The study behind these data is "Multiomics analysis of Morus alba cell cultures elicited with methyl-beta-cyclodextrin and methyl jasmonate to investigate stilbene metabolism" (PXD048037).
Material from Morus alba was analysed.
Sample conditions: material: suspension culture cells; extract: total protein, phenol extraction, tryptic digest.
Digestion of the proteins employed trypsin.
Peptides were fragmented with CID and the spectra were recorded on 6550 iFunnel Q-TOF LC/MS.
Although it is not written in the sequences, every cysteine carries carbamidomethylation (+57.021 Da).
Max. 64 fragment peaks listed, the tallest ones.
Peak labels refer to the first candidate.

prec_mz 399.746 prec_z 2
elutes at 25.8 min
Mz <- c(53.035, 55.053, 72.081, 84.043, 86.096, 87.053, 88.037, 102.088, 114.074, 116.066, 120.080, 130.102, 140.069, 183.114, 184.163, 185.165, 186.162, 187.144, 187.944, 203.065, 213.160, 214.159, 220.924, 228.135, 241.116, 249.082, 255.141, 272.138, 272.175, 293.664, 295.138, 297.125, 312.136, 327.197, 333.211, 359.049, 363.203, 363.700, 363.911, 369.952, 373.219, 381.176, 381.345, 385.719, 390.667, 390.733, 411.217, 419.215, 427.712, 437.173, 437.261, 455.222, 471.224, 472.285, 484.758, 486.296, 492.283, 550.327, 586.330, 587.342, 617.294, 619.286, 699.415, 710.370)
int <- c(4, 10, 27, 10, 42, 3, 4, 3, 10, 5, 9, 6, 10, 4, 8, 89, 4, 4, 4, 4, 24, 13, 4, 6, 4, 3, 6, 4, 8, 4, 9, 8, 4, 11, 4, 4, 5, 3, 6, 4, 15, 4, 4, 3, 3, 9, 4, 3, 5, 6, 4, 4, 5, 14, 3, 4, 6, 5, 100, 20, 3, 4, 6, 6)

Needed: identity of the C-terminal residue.
Arginine, symbol R.

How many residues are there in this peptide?
7 residues long.

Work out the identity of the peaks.
272.175 [y2 +PR], 373.219 [y3 +T], 472.285 [y4 +V], 586.330 [y5 +N], 293.664 [y5^2], 699.415 [y6 +I], 213.160 [b2 +VI], 327.197 [b3 +N], 255.141 [y2-NH3], 228.135 [y4-NH3^2], 185.165 [a2], 390.733 [parent-H2O^2], 72.081 [imm. V], 86.096 [imm. L/I]

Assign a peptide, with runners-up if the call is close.
VINVTPR
Match confidence: 0.98

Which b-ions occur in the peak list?
b2 and b3.

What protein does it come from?
dihydropyrimidine dehydrogenase (NADP(+)) (L484_019329, W9RAZ6, Morus notabilis), residues 98 to 104.